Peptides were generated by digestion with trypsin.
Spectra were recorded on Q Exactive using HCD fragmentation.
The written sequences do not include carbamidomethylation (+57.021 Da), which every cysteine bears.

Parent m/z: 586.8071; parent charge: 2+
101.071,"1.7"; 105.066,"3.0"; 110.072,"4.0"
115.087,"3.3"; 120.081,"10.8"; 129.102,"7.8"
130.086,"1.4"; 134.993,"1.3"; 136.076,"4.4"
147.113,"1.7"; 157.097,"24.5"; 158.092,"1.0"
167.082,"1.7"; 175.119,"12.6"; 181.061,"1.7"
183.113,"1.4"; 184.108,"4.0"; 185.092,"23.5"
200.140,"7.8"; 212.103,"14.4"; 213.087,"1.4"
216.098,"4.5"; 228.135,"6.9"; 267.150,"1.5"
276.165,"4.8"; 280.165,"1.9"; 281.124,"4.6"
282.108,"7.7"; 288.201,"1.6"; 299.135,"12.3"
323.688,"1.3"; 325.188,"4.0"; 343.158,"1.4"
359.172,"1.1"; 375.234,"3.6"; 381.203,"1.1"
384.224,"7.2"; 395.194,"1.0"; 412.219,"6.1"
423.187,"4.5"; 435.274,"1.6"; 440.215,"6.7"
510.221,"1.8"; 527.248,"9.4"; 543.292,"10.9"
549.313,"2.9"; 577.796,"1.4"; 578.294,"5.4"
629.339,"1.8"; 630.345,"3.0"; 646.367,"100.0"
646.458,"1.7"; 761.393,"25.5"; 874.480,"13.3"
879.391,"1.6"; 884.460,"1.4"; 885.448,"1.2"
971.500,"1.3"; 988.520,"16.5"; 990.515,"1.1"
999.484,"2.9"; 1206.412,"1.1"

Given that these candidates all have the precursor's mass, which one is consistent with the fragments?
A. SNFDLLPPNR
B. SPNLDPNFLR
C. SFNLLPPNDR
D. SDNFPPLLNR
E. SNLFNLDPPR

Best fit: B
Looking at matched b and y ions, we get 3 for A, 15 for B, 2 for C, 3 for D and 2 for E.

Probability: 99%
Annotation:
mz,ion
646.367,y5
761.393,y6
157.097,a2
185.092,b2
988.520,y8
212.103,internal PN
874.480,y7
175.119,y1
299.135,b3
543.292,y9^2
120.081,immonium F
527.248,b5
200.140,internal NL-28
282.108,b3-17
384.224,a4
228.135,internal NL
440.215,internal PNLD
412.219,b4
578.294,precursor-17^2
281.124,b3-18
184.108,internal PN-28
325.188,internal PNL
549.313,y4
510.221,b5-17
629.339,y5-17
167.082,b2-18
288.201,y2
435.274,y3
213.087,internal DP
577.796,precursor-18^2
343.158,internal NLD
971.500,y8-17
323.688,y5^2
359.172,internal PNF
381.203,y6^2
395.194,b4-17
158.092,y1-17